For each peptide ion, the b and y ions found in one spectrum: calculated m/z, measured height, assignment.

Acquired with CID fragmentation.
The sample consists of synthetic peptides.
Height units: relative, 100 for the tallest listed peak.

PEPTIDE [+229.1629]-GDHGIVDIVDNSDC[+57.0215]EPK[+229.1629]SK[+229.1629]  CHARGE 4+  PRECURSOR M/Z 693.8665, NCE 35
mz 270.1424 abund 6.0 = b(3)++
mz 298.6531 abund 11.0 = b(4)++
mz 355.1952 abund 23.0 = b(5)++
mz 376.2757 abund 4.0 = y(1)+
mz 402.2186 abund 5.0 = b(2)+
mz 402.9021 abund 1.0 = y(6)+++
mz 404.7294 abund 19.0 = b(6)++
mz 410.7865 abund 1.0 = y(3)++
mz 459.3128 abund 47.0 = y(4)++
mz 462.2429 abund 82.0 = b(7)++
mz 463.3078 abund 68.0 = y(2)+
mz 508.2694 abund 1.0 = y(9)+++
mz 518.7849 abund 74.0 = b(8)++
mz 523.8342 abund 9.0 = y(5)++
mz 539.2775 abund 6.0 = b(3)+
mz 546.6117 abund 3.0 = y(10)+++
mz 568.3191 abund 38.0 = b(9)++
mz 579.6345 abund 2.0 = y(11)+++
mz 596.2990 abund 9.0 = b(4)+
mz 603.8495 abund 25.0 = y(6)++
mz 617.3292 abund 4.0 = y(12)+++
mz 625.8326 abund 35.0 = b(10)++
mz 655.6715 abund 3.0 = y(13)+++
mz 661.3629 abund 34.0 = y(7)++
mz 682.8540 abund 11.0 = b(11)++
mz 704.8790 abund 22.0 = y(8)++
mz 709.3831 abund 8.0 = b(5)+
mz 726.3701 abund 8.0 = b(12)++
mz 726.3890 abund 11.0 = y(15)+++
mz 745.3961 abund 2.0 = y(16)+++
mz 761.9004 abund 43.0 = y(9)++
mz 770.7194 abund 3.0 = b(17)+++
mz 783.8835 abund 11.0 = b(13)++
mz 799.7300 abund 2.0 = b(18)+++
mz 808.4515 abund 4.0 = b(6)+
mz 819.4139 abund 100.0 = y(10)++
mz 820.5657 abund 27.0 = y(3)+
mz 829.4247 abund 1.0 = y(18)+++
mz 863.8988 abund 5.0 = b(14)++
mz 868.9481 abund 87.0 = y(11)++
mz 917.6184 abund 5.0 = y(4)+
mz 923.4784 abund 5.0 = b(7)+
mz 925.4901 abund 18.0 = y(12)++
mz 928.4201 abund 22.0 = b(15)++
mz 976.9465 abund 2.0 = b(16)++
mz 983.0036 abund 31.0 = y(13)++
mz 1032.5378 abund 16.0 = y(14)++
mz 1036.5625 abund 4.0 = b(8)+
mz 1046.6610 abund 1.0 = y(5)+
mz 1135.6309 abund 1.0 = b(9)+
mz 1250.6578 abund 1.0 = b(10)+

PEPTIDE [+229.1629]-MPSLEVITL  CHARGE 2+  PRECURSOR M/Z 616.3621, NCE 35
mz 233.1496 abund 34.8 = y(2)+
mz 346.2336 abund 13.0 = y(3)+
mz 445.3021 abund 4.3 = y(4)+
mz 574.3447 abund 4.3 = y(5)+
mz 787.4221 abund 21.7 = b(5)+
mz 886.4905 abund 60.9 = b(6)+
mz 999.5746 abund 100.0 = b(7)+

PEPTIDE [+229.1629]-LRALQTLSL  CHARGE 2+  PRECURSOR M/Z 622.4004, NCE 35
mz 219.1339 abund 6.0 = y(2)+
mz 342.2419 abund 2.0 = b(4)++
mz 343.2543 abund 2.0 = b(1)+
mz 406.2712 abund 11.0 = b(5)++
mz 433.2657 abund 1.0 = y(4)+
mz 456.7950 abund 41.0 = b(6)++
mz 499.3554 abund 35.0 = b(2)+
mz 513.3371 abund 84.0 = b(7)++
mz 556.8531 abund 100.0 = b(8)++
mz 561.3243 abund 1.0 = y(5)+
mz 570.3925 abund 2.0 = b(3)+
mz 683.4766 abund 6.0 = b(4)+
mz 811.5352 abund 13.0 = b(5)+
mz 901.5466 abund 4.0 = y(8)+
mz 912.5828 abund 16.0 = b(6)+
mz 1025.6669 abund 19.0 = b(7)+
mz 1112.6989 abund 3.0 = b(8)+

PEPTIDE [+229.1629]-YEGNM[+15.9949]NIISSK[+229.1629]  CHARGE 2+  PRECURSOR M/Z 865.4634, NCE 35
mz 376.2757 abund 32.8 = y(1)+
mz 393.2336 abund 34.4 = b(1)+
mz 463.3078 abund 31.2 = y(2)+
mz 522.2761 abund 68.8 = b(2)+
mz 550.3398 abund 100.0 = y(3)+
mz 579.2976 abund 11.5 = b(3)+
mz 663.4238 abund 77.1 = y(4)+
mz 693.3405 abund 22.9 = b(4)+
mz 776.5079 abund 34.4 = y(5)+
mz 840.3759 abund 9.8 = b(5)+
mz 890.5508 abund 41.0 = y(6)+
mz 954.4188 abund 13.1 = b(6)+
mz 1037.5863 abund 4.9 = y(7)+
mz 1067.5029 abund 37.7 = b(7)+
mz 1151.6292 abund 4.9 = y(8)+
mz 1180.5870 abund 42.6 = b(8)+
mz 1208.6506 abund 42.6 = y(9)+
mz 1267.6190 abund 14.8 = b(9)+
mz 1337.6932 abund 21.3 = y(10)+
mz 1354.6510 abund 8.2 = b(10)+

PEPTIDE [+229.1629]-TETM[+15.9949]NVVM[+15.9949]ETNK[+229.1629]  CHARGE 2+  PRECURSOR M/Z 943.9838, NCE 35
mz 591.3663 abund 50.0 = y(3)+
mz 867.4443 abund 50.0 = y(5)+
mz 921.4549 abund 100.0 = b(6)+
mz 966.5128 abund 50.0 = y(6)+
mz 1020.5233 abund 50.0 = b(7)+

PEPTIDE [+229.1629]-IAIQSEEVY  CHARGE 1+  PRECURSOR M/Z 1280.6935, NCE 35
mz 414.2914 abund 10.0 = b(2)+
mz 527.3754 abund 16.0 = b(3)+
mz 655.4340 abund 20.0 = b(4)+
mz 742.4661 abund 11.0 = b(5)+
mz 871.5087 abund 28.0 = b(6)+
mz 1000.5513 abund 100.0 = b(7)+
mz 1099.6196 abund 93.0 = b(8)+

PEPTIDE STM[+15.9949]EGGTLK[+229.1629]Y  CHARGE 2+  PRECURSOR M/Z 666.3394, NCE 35
mz 336.1224 abund 2.9 = b(3)+
mz 465.1650 abund 12.9 = b(4)+
mz 522.1865 abund 5.7 = b(5)+
mz 539.3391 abund 62.8 = y(2)+
mz 572.2995 abund 40.0 = y(8)++
mz 575.8024 abund 100.0 = b(9)++
mz 579.2079 abund 5.7 = b(6)+
mz 622.8234 abund 4.3 = y(9)++
mz 680.2556 abund 4.3 = b(7)+
mz 753.4708 abund 15.7 = y(4)+
mz 793.3397 abund 15.7 = b(8)+
mz 810.4922 abund 18.6 = y(5)+
mz 867.5137 abund 30.0 = y(6)+
mz 996.5563 abund 18.6 = y(7)+

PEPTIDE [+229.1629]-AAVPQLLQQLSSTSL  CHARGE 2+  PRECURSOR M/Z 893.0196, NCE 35
mz 301.2073 abund 31.2 = b(1)+
mz 372.2444 abund 21.9 = b(2)+
mz 407.2137 abund 6.2 = y(4)+
mz 471.3128 abund 100.0 = b(3)+
mz 494.2457 abund 9.4 = y(5)+
mz 607.3297 abund 21.9 = y(6)+
mz 696.4242 abund 15.6 = b(5)+
mz 735.3883 abund 37.5 = y(7)+
mz 809.5082 abund 56.3 = b(6)+
mz 863.4469 abund 40.6 = y(8)+
mz 922.5923 abund 62.5 = b(7)+
mz 976.5309 abund 15.6 = y(9)+
mz 1050.6509 abund 43.7 = b(8)+
mz 1089.6150 abund 9.4 = y(10)+
mz 1178.7095 abund 31.2 = b(9)+
mz 1291.7936 abund 34.4 = b(10)+
mz 1314.7263 abund 81.2 = y(12)+
mz 1378.8256 abund 15.6 = b(11)+
mz 1413.7948 abund 6.2 = y(13)+
mz 1465.8575 abund 9.4 = b(12)+
mz 1484.8319 abund 3.1 = y(14)+

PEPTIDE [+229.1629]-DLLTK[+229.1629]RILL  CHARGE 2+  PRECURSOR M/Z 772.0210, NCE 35
mz 345.1971 abund 9.4 = b(1)+
mz 358.2700 abund 16.7 = y(3)+
mz 458.2812 abund 5.2 = b(2)+
mz 486.8420 abund 1.0 = y(6)++
mz 514.3712 abund 3.1 = y(4)+
mz 515.3391 abund 2.1 = b(5)++
mz 543.3840 abund 9.4 = y(7)++
mz 571.3653 abund 10.4 = b(3)+
mz 593.3896 abund 18.8 = b(6)++
mz 599.9261 abund 100.0 = y(8)++
mz 649.9316 abund 22.9 = b(7)++
mz 672.4130 abund 6.2 = b(4)+
mz 706.4737 abund 58.3 = b(8)++
mz 871.6290 abund 2.1 = y(5)+
mz 972.6767 abund 6.2 = y(6)+
mz 1029.6709 abund 2.1 = b(5)+
mz 1085.7607 abund 6.2 = y(7)+
mz 1198.8448 abund 7.3 = y(8)+